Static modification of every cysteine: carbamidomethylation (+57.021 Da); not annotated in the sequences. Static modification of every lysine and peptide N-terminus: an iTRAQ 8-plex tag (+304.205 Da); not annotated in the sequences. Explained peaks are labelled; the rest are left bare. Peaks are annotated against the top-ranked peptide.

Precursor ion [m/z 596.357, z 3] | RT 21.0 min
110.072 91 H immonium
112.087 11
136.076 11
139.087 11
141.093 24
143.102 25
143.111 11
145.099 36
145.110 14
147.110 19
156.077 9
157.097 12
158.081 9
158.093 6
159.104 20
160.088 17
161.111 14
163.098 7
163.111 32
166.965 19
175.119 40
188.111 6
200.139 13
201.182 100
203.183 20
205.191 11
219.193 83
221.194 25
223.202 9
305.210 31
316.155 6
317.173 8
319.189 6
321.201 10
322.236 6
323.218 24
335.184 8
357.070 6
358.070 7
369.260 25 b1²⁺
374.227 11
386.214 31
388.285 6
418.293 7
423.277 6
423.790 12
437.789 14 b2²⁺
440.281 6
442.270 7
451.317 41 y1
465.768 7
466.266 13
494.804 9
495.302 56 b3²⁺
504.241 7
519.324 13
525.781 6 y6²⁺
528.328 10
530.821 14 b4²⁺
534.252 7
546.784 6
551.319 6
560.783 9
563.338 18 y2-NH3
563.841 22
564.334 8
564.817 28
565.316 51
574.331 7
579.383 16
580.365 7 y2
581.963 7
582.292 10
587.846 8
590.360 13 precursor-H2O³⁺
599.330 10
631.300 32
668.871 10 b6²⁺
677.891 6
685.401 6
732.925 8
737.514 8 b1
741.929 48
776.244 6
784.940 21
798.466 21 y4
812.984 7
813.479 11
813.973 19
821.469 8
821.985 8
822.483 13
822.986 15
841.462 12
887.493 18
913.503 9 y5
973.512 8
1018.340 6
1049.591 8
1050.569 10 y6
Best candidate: KHDAFEK
Certainty: 0.99
Chemical formula: C60[13C]21H131N20[15N]3O21; Monoisotopic mass: 1786.0505 Da; Explained intensity: 21%; Bonds covered: 6 of 6

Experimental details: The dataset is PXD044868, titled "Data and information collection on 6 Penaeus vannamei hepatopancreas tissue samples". The sample was prepared from Penaeus vannamei. Experimental condition: material: hepatopancreas; treatment: white spot syndrome virus infection; time: 12 h post infection. The proteins had been digested by trypsin. Tandem mass spectra were obtained on Q Exactive HF.